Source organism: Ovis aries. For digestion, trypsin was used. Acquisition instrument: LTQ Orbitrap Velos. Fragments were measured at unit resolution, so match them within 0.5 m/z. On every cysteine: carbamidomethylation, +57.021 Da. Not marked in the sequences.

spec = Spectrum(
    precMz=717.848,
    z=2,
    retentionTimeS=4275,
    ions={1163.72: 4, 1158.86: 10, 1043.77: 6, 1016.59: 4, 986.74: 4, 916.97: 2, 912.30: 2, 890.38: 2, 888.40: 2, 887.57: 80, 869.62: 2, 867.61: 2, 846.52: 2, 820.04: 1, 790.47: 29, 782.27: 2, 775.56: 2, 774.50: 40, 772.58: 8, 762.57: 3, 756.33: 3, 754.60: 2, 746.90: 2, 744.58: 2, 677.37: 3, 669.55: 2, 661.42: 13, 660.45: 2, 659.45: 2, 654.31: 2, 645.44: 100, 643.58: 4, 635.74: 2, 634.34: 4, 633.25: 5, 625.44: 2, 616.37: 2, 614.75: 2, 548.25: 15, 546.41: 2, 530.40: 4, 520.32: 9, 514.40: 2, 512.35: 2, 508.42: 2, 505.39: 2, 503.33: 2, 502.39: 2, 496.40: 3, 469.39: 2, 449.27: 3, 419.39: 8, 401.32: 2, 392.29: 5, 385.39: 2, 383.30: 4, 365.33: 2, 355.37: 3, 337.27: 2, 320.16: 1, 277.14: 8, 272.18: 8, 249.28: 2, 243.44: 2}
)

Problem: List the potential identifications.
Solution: FEDGVLEPEFPR
Match probability: 99%

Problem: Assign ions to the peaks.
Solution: 645.44 -> y5, 887.57 -> y7, 774.50 -> y6, 790.47 -> b7, 548.25 -> b5 or y4, 661.42 -> b6, 1158.86 -> y10, 520.32 -> a5, 277.14 -> b2, 772.58 -> b7-H2O, 272.18 -> y2, 419.39 -> y3, 1043.77 -> y9, 392.29 -> b3, 1163.72 -> b10, 986.74 -> y8, 1016.59 -> b9, 762.57 -> a7, 449.27 -> b4, 249.28 -> a2, 401.32 -> y3-H2O, 888.40 -> y7 M+1, 775.56 -> y6 M+1

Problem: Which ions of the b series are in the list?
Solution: b2, b3, b4, b6, b7, b9 and b10.